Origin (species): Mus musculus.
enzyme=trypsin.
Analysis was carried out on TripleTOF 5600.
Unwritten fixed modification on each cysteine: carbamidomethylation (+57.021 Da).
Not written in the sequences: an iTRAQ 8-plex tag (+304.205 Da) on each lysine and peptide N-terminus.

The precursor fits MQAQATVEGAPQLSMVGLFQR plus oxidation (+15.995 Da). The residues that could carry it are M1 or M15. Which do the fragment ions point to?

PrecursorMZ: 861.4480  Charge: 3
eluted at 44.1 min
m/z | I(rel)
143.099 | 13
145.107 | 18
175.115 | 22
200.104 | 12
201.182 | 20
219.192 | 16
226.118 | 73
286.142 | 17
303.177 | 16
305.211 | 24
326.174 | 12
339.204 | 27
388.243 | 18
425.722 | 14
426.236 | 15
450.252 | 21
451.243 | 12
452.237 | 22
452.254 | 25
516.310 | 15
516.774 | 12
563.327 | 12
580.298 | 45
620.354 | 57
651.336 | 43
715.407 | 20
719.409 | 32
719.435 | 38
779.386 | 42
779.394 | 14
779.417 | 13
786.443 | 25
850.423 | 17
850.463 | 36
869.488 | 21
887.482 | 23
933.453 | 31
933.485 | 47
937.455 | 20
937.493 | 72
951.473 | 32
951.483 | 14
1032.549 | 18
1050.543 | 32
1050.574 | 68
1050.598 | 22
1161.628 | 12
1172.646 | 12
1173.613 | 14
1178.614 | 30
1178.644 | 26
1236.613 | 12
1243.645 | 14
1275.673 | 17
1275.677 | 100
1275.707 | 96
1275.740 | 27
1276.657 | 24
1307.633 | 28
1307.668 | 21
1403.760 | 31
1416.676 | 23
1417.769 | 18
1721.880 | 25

M1 bears the modification, and the peptide is M(+15.99)QAQATVEGAPQLSMVGLFQR. Looking at y8+ at 937.493, y9+ at 1050.574 and y11+ at 1275.677, the match is with M1, not with M15.

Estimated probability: 99%
Explained peaks: 200.104 = int. QA, 226.118 = int. PQ, 303.177 = y2+, 305.211 = cleaved tag, 339.204 = int. PQL, 426.236 = int. PQLS, 450.252 = y3+, 452.254 = b1+, 516.310 = b2-CH4SO+, 563.327 = y4+, 580.298 = b2+, 620.354 = y5+, 651.336 = b3+, 719.409 = y6+, 779.394 = b4+, 786.443 = b5-CH4SO+, 850.423 = b5+, 850.463 = y7+, 887.482 = b6-CH4SO+, 933.485 = b6-H2O+, 937.493 = y8+, 951.483 = b6+, 1032.549 = b7-H2O+, 1050.543 = b7+, 1050.574 = y9+, 1161.628 = y10-NH3+, 1178.644 = y10+, 1236.613 = b9+, 1275.677 = y11+, 1307.668 = b10+, 1403.760 = y13+